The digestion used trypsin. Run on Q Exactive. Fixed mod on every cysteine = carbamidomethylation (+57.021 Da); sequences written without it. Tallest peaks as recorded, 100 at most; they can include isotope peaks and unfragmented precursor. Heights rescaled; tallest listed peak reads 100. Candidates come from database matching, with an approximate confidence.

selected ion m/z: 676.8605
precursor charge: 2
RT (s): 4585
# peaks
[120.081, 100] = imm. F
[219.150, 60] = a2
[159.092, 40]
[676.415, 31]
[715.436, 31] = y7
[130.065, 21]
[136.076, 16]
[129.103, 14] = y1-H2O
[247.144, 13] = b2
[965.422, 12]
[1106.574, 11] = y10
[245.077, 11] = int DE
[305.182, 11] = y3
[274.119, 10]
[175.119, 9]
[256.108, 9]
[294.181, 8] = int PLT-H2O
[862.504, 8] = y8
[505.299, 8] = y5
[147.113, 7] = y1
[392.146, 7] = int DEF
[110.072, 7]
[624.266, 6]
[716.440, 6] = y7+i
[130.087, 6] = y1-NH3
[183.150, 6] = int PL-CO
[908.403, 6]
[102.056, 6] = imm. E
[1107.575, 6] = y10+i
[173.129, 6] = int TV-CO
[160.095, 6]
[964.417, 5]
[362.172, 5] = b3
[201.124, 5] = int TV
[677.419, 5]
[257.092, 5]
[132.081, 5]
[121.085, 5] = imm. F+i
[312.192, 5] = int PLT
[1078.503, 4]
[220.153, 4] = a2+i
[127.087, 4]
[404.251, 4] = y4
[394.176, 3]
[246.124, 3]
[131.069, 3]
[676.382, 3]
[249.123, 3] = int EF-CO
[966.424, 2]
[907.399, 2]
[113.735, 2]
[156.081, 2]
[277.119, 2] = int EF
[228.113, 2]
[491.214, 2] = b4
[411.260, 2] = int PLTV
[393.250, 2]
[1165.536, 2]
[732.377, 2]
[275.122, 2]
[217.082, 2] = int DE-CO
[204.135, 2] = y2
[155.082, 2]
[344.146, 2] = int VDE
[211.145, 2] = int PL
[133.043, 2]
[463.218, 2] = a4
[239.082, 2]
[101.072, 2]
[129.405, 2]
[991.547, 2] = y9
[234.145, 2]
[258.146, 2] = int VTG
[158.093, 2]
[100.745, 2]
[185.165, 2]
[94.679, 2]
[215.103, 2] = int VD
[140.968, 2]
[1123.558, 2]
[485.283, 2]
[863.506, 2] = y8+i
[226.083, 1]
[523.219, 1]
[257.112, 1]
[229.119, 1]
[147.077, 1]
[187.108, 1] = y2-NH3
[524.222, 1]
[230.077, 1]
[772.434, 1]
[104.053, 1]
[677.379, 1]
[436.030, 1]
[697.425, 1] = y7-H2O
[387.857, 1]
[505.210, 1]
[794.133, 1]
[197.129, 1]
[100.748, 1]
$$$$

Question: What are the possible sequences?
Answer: FVDEFPLTVTGK (prob. 99%)

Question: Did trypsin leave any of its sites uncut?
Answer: Zero missed sites.

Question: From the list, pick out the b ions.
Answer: b2, b3 and b4.